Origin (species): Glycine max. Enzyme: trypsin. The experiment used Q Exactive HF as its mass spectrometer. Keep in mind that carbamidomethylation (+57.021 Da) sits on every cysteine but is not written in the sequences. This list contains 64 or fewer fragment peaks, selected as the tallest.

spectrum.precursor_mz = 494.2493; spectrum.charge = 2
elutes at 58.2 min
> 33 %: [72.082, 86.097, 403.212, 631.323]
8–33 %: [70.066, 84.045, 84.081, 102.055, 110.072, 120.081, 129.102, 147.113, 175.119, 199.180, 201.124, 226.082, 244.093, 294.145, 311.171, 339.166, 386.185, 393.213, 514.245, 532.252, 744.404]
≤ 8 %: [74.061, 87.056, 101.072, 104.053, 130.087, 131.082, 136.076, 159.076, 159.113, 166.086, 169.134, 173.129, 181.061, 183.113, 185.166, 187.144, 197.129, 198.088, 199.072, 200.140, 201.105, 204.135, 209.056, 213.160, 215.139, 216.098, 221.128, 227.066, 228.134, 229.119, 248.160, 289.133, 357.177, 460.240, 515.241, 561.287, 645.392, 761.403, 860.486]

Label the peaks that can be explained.
175.119 = y1, 403.212 = y3, 532.252 = y4, 631.323 = y5, 744.404 = y6, 244.093 = b2, 357.177 = b3, 289.133 = y2-NH3, 386.185 = y3-NH3, 514.245 = y4-H2O, 226.082 = b2-H2O, 227.066 = b2-NH3, 339.166 = b3-H2O, 102.055 = a1, 216.098 = a2, 185.166 = IV-CO internal, 200.140 = NI-CO internal, 201.124 = VE-CO internal, 213.160 = IV internal, 228.134 = NI internal, 229.119 = VE internal, 70.066 = immonium P, 72.082 = immonium V, 84.045 = immonium E-H2O, 86.097 = immonium L/I, 87.056 = immonium N, 104.053 = immonium M

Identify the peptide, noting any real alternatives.
ENIVEPMR (0.99)

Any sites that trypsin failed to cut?
None present.

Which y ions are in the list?
y1, y3, y4, y5 and y6.

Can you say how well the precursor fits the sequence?
The theoretical m/z is 494.2500, which gives an error of -1.5 ppm.